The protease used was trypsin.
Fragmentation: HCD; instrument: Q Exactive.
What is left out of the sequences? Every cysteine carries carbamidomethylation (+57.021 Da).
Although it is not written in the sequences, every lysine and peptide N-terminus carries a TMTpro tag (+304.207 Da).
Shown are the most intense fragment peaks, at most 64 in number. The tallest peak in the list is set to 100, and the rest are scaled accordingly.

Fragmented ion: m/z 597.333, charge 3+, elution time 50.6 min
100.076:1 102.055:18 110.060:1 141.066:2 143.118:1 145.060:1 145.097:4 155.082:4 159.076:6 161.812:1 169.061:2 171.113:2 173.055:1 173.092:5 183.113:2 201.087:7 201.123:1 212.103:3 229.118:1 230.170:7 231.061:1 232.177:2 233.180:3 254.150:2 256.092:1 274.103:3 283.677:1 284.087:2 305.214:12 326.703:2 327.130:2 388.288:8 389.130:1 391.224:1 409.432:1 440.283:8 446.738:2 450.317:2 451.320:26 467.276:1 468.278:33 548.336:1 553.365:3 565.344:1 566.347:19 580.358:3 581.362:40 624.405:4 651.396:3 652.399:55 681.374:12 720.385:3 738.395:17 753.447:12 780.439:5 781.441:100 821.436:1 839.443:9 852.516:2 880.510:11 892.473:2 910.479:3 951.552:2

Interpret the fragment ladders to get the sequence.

A neutral mass of 1788.977 Da follows from the precursor at m/z 597.333 with charge 3+.

y series, C-terminal residue first, counted from water plus a proton (19.018):
y1 451.320: +432.302 = K(+304.21)
y2 566.347: +115.027 = D
y3 681.374: +115.027 = D
y4 738.395: +57.021 = G
y5 839.443: +101.048 = T
y6 910.479: +71.036 = A
Final y -> MH+: 879.51 = a gap, not read here

Series: b; read from: N-terminus; start: a proton (1.007):
b1 468.278: +467.271 = Y with the terminal +304.21
b2 581.362: +113.084 = L/I
b3 652.399: +71.037 = A
b4 781.441: +129.042 = E
b5 880.510: +99.069 = V
b6 951.552: +71.042 = A

With a calculated mass of 1788.975 Da, YLAEVATGDDK is the matched peptide. The mass differences alone cannot distinguish L from I.

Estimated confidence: very high, 99%
Fragment matches:
  102.06 Imm-E
  141.07 internal-TG-H2O
  143.12 internal-VA-CO
  145.06 internal-GD-CO
  145.10 internal-AT-CO
  155.08 internal-AT-H2O
  159.08 internal-TG
  171.11 internal-VA
  173.06 internal-GD
  173.09 internal-AT
  201.09 internal-AE
  201.12 internal-EV-CO
  229.12 internal-EV
  231.06 internal-DD
  256.09 internal-TGD-H2O
  274.10 internal-TGD
  283.68 y2++
  305.21 cleaved tag
  389.13 internal-TGDD
  440.28 a1
  446.74 y6-H2O++
  451.32 y1
  468.28 b1
  548.34 y2-H2O
  553.37 a2
  566.35 y2
  581.36 b2
  624.41 a3
  652.40 b3
  681.37 y3
  720.39 y4-H2O
  738.40 y4
  753.45 a4
  781.44 b4
  821.44 y5-H2O
  839.44 y5
  852.52 a5
  880.51 b5
  892.47 y6-H2O
  910.48 y6
  951.55 b6